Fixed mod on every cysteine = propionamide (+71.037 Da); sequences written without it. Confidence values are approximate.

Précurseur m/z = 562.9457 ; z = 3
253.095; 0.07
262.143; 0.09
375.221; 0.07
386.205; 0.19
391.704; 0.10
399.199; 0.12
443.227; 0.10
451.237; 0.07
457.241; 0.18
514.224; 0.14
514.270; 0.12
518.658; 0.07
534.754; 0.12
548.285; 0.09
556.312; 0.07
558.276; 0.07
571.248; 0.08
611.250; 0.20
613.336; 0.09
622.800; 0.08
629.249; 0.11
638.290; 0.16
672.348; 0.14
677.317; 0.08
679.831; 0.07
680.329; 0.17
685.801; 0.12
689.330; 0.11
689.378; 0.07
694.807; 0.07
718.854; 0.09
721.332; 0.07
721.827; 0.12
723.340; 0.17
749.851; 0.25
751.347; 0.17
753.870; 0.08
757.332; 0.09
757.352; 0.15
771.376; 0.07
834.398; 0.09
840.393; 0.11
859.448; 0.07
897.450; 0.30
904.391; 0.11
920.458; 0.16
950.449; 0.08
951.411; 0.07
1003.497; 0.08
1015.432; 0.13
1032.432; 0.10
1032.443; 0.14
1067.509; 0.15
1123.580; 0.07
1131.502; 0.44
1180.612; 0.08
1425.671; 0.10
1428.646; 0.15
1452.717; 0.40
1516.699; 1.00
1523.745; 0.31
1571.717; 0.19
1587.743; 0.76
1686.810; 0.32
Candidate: VAASNIVQM[Oxidation]KDDHDK (confidence 0.99)
Molecular formula: C69H115N21O26S
Theoretical neutral mass: 1685.8043 Da
Error: +6.5 ppm
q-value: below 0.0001
Protein match: Proteasome subunit beta type-2 (PSMB2, P49721)
Protein's organism: Homo sapiens
Labelled peaks: 1516.70 = y13+; 1587.74 = y14+; 1131.50 = y9+; 1452.72 = y13-CH4SO+; 1686.81 = parent+; 1523.75 = y14-CH4SO+; 749.85 = y13-H2O++; 611.25 = y5-H2O+; 386.21 = int(ASNI); 723.34 = y12++; 1067.51 = y9-CH4SO+; 1428.65 = y12-NH3+; 757.35 = y6+; 514.22 = y4+; 1032.44 = y8+; 1015.43 = y8-NH3+; 399.20 = y3+; 904.39 = y7+; 629.25 = y5+; 443.23 = b5+; 1425.67 = b13+; 262.14 = y2+; 622.80 = y10++; 556.31 = b6+; 679.83 = y11++; 253.10 = int(DH)

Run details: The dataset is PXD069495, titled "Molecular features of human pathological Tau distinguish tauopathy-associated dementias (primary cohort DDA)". The specimen is from Homo sapiens. Pathological Tau was isolated from post-mortem brains of people with different tauopathies (Alzheimer disease, familial AD, chronic traumatic encephalopathy, corticobasal degeneration, Pick's disease, progressive supranuclear palsy, dementia with Lewy bodies) and healthy controls to map disease-specific post-translational modifications. This subset holds data-dependent acquisition runs of sarkosyl-insoluble Tau fractions from Alzheimer disease and chronic traumatic encephalopathy cases. Conditions of this sample: material: cerebral cortex; clinical group: chronic traumatic encephalopathy; extract: sarkosyl-insoluble fraction. The peptides come from proteins digested with trypsin. The mass spectrometer used for acquisition was timsTOF Pro.